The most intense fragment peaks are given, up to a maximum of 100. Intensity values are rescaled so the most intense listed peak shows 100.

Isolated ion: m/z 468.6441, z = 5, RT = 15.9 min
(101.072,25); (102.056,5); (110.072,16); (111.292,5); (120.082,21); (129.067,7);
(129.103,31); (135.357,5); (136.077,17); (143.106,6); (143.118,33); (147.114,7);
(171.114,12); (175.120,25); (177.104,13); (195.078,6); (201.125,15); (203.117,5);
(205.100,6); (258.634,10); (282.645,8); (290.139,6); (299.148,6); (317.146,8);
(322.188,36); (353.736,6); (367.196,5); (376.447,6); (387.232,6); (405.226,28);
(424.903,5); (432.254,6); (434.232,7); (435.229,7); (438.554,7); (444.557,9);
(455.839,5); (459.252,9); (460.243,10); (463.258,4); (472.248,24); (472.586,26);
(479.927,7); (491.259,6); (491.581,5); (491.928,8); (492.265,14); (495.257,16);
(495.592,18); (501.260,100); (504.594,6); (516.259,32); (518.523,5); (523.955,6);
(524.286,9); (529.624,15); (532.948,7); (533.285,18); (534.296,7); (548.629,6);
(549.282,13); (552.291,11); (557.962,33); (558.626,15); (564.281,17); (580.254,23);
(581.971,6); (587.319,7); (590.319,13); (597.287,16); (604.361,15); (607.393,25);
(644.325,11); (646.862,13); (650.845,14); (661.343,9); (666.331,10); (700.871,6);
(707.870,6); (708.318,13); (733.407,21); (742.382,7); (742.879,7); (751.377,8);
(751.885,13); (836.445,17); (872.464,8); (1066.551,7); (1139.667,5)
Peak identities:
175.120 → y1 +R
322.188 → y2 +F
597.287 → y4 +QM[+15.9949]
299.148 → y4(2+)
171.114 → b2 +AV
1066.551 → b10
650.845 → b12(2+) +PH
434.232 → b12(3+)
707.870 → b13(2+) +N
472.248 → b13(3+)
751.377 → b14(2+) +S
501.260 → b14(3+)
836.445 → b16(2+) +LG
557.962 → b16(3+)
405.226 → y3-CH4SO
533.285 → y4-CH4SO
580.254 → y4-NH3
661.343 → y6-CH4SO
708.318 → y6-NH3
742.382 → b14-H2O(2+)
742.879 → b14-NH3(2+)
143.118 → a2
549.282 → internal PHNSL
101.072 → imm(Q)
102.056 → imm(E)
110.072 → imm(H)
120.082 → imm(F)
472.586 → b13(3+)+i
751.885 → b14(2+)+i
Top candidate: AVEHAIKGM[+15.9949]LPHNSLGAQM[+15.9949]FR
Estimated confidence: strong, 90%
Mods: oxidation on M9 and oxidation on M19
Intensity explained: 49%
Bonds covered: 9 of 20
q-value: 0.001
Taxon: Acididesulfobacillus acetoxydans
Observed mass: 2338.184 Da

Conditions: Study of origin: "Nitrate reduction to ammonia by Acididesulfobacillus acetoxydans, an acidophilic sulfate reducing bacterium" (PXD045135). Origin (species): Acididesulfobacillus acetoxydans. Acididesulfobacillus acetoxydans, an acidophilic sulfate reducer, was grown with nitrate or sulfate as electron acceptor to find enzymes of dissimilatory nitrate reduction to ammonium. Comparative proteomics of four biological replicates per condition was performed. Cells sonicated, proteins reduced, alkylated, captured by protein aggregation capture, trypsin digested, C8 cleanup; nanoLC EASY-nLC1000 C18 50 min gradient, Orbitrap Exploris 480 DDA, MaxQuant LFQ. Sample details: strain: DSM 29876; material: cells; medium: anoxic basal medium with glycerol and yeast extract; time: mid-exponential phase; treatment: sulfate as electron acceptor (20 mM sulfate). Enzymatic digestion was performed using trypsin. MS2 spectra: HCD, acquired on Orbitrap Exploris 480.